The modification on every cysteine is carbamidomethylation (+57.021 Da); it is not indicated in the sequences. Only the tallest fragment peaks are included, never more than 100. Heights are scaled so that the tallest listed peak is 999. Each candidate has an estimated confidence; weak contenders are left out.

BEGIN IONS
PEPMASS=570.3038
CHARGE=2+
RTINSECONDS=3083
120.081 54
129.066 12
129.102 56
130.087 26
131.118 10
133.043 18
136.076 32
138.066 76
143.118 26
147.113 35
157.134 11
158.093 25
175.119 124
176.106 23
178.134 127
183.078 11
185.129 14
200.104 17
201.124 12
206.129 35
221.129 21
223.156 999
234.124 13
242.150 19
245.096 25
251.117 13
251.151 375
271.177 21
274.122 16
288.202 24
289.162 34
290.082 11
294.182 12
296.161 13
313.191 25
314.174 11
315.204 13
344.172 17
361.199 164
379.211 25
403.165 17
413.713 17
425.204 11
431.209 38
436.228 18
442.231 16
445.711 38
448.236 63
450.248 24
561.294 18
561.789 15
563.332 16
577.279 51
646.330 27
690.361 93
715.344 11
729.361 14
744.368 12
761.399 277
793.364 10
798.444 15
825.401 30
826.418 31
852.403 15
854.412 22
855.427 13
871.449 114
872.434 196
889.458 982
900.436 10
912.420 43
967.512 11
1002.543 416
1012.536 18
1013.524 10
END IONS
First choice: HIQALECLR
Estimated confidence: confident
Close rivals: none found
Mods: only the fixed ones
Precursor mass error: +1.2 ppm
Share of listed intensity explained: 80%
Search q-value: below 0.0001
Organism: Bombyx mori
Precursor neutral mass: 1138.593 Da
Order taken from the database: none
Ion assignments: Imm-C(cam) at 133.043, internal-AL-CO at 157.134, y1-NH3 at 158.093, y1 at 175.119, internal-AL at 185.129, internal-QA at 200.104, a2 at 223.156, internal-IQ at 242.150, b2 at 251.151, y2-NH3 at 271.177, internal-CL at 274.122, y2 at 288.202, internal-EC at 290.082, internal-ALE-H2O at 296.161, internal-ALE at 314.174, b3-H2O at 361.199, b3 at 379.211, internal-LEC at 403.165, y3-NH3 at 431.209, y7-H2O²⁺ at 436.228, internal-QALE at 442.231, y3 at 448.236, b4 at 450.248, precursor-H2O²⁺ at 561.294, precursor-NH3²⁺ at 561.789, b5 at 563.332, y4 at 577.279, y5 at 690.361, y6-NH3 at 744.368, y6 at 761.399, b7 at 852.403, y7-H2O at 871.449, y7-NH3 at 872.434, y7 at 889.458, y8 at 1002.543

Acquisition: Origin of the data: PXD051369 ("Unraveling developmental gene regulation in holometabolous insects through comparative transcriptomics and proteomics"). Sample: Bombyx mori. The sample: material: whole animal; time: pupa, day 3 post-pupation; stage: pupa. Digestion was done with trypsin. MS2 spectra: HCD, acquired on Orbitrap Exploris 480.